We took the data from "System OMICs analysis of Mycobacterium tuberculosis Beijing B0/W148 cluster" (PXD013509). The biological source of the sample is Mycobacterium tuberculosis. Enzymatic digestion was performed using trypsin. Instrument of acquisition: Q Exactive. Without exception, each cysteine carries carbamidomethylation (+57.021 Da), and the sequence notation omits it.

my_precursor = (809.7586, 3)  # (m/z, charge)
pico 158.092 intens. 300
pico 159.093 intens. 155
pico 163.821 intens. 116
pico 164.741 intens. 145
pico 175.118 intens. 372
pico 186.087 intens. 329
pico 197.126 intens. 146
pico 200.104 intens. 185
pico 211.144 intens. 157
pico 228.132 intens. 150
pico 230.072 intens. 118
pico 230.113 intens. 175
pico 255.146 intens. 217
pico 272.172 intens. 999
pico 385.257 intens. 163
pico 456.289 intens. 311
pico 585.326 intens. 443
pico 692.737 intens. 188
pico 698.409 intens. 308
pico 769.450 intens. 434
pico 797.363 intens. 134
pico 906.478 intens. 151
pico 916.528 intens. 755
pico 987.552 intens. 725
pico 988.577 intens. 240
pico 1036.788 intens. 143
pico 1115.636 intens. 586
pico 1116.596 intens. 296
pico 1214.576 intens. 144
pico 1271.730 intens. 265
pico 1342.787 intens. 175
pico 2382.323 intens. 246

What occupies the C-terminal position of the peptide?
Residue: arginine (R).

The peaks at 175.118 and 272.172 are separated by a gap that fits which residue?
For a gap of 97.054, the match is proline (P), with residue mass 97.053.

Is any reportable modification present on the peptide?
The answer is no.

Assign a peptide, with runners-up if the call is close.
- NADNSIGALTQAGVQAFALEAIPR, confident

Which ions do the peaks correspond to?
a2 (158.09), y1 (175.12), b2 (186.09), internal-QA (200.10), internal-IP (211.14), internal-VQ (228.13), internal-TQ (230.11), y2-NH3 (255.15), y2 (272.17), y3 (385.26), y4 (456.29), y5 (585.33), y6 (698.41), y7 (769.45), y8 (916.53), y9 (987.55), y10 (1115.64), y12 (1271.73)

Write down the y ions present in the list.
y1, y2, y3, y4, y5, y6, y7, y8, y9, y10 and y12.

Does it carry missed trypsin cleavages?
Zero missed sites.

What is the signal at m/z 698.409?
The ion observed at m/z 698.409 is y6. It represents the last 6 residues (LEAIPR), charge 1+.

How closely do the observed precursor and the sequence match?
The theoretical m/z is 809.7591, which gives an error of -0.6 ppm.